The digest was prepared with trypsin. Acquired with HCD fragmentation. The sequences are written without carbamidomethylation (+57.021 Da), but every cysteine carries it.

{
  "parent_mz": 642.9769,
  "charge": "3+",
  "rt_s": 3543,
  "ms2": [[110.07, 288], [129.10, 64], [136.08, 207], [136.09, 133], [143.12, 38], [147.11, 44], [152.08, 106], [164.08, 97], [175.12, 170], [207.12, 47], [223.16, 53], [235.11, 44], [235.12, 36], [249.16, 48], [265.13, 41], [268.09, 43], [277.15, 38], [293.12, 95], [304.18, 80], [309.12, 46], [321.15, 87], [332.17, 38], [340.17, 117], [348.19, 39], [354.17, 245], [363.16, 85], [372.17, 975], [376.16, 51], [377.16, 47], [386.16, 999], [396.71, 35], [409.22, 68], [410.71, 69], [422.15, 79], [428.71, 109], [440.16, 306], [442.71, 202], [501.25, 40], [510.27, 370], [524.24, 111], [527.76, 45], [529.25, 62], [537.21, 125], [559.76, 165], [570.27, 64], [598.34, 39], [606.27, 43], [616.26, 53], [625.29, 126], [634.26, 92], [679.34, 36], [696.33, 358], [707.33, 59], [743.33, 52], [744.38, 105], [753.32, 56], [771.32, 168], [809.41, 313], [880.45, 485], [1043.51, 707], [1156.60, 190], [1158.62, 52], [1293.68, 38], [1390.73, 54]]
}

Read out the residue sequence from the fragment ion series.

Converting the precursor at m/z 642.9769 (3+) to neutral mass gives 1925.909 Da.

Reading the y ions from the C-terminus, with water plus a proton (19.018) as the start:
y1 175.12: +156.10 = R
y3 409.22: +234.10 = a gap that could be A + Y, or F + S, or H + P
y4 510.27: +101.05 = T
y5 625.29: +115.02 = D
y6 696.33: +71.04 = A
y7 809.41: +113.08 = L/I
y8 880.45: +71.04 = A
y9 1043.51: +163.06 = Y
y10 1156.60: +113.09 = L/I
Delta (MH+ - last y): 770.32 = residues left unassigned

b ladder (N-terminus first), start = proton (1.007):
b? 309.12: +308.11 = residues left unassigned
b? 440.16: +131.04 = M
b? 537.21: +97.05 = P
b? 634.26: +97.05 = P
b? 771.32: +137.06 = H

Combined: <308.11>MPPHLYALADT<234.10>R. These steps give only the mass of each gap. L stands for leucine or isoleucine, which have the same mass.

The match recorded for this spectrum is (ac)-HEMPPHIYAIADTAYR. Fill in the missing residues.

308.11 = (ac)-HE (calculated 308.112)
234.10 = AY (calculated 234.100)
Peptide mass: 1925.909 Da (calculated).

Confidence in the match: 0.99
Ion assignments: 386.16 b6²⁺ | 1043.51 y9 | 880.45 y8 | 510.27 y4 | 696.33 y6 | 809.41 y7 | 440.16 b3 | 110.07 immonium H | 136.08 immonium Y | 442.71 b7²⁺ | 1156.60 y10 | 175.12 y1 | 771.32 b6 | 559.76 b9²⁺ | 625.29 y5 | 537.21 b4 | 524.24 b8²⁺ | 152.08 a1 | 744.38 y13²⁺ | 634.26 b5 | 321.15 y2-NH3 | 422.15 b3-H2O | 409.22 y3 | 753.32 b6-H2O | 616.26 b5-H2O | 743.33 a6 | 249.16 internal IY-CO | 207.12 internal PH-CO | 377.16 b6-H2O²⁺ | 309.12 b2 | 235.11 internal YA | 606.27 a5 | 348.19 internal IYA | 277.15 internal IY | 332.17 internal PPH | 235.12 internal PH